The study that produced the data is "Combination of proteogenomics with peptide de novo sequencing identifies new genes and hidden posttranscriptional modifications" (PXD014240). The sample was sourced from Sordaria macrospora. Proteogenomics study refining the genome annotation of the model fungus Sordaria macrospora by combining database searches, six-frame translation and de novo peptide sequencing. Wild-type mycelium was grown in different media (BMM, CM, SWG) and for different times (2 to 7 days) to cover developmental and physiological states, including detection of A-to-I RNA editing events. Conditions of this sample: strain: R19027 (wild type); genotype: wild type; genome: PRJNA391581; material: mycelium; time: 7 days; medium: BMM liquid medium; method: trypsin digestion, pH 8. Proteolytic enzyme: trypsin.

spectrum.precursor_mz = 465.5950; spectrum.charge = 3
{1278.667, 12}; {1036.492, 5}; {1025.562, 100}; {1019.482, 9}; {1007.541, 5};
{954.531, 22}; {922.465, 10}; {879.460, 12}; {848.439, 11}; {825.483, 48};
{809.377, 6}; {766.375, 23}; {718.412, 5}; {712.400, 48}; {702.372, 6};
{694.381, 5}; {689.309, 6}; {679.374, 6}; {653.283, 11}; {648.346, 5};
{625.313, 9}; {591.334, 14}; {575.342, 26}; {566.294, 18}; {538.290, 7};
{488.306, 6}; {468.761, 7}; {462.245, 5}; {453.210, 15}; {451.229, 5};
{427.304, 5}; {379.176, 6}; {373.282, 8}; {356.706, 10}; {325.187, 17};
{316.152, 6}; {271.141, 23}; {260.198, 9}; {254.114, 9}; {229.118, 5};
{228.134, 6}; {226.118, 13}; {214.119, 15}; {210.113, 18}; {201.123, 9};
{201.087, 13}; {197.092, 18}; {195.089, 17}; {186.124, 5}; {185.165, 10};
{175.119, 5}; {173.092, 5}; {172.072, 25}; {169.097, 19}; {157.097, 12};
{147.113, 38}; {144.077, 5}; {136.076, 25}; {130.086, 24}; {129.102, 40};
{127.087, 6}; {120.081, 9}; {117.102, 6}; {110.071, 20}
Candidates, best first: {"VNGVAELHSDLIK": 0.99}
Modified residues: none | Mass error: +4.8 ppm | Share of listed intensity explained: 67% | Cleavages seen: 12 of 12 | Protein: Alpha-1,4 glucan phosphorylase (SMACR_09126, A0A8S8ZGG3) | Residues: 502-514 | Organism: Sordaria macrospora | Observed mass: 1393.763 Da | Stretches of unproven order: none
Peaks accounted for: 110.071 Imm-H, 129.102 y1-H2O, 130.086 y1-NH3, 144.077 internal NG-CO, 147.113 y1, 157.097 internal GV, 172.072 internal NG, 173.092 internal AE-CO, 186.124 a2, 197.092 b2-NH3, 201.087 internal AE, 201.123 internal DL-CO, 214.119 b2, 228.134 internal GVA, 229.118 internal DL, 254.114 b3-NH3, 260.198 y2, 271.141 b3, 316.152 internal SDL, 356.706 y6^2, 373.282 y3, 451.229 internal AELH, 453.210 internal LHSD, 468.761 y8-H2O^2, 488.306 y4, 575.342 y5, 591.334 y11^2, 648.346 y12^2, 694.381 y6-H2O, 712.400 y6, 825.483 y7, 954.531 y8, 1007.541 y9-H2O, 1025.562 y9, 1278.667 y12-NH3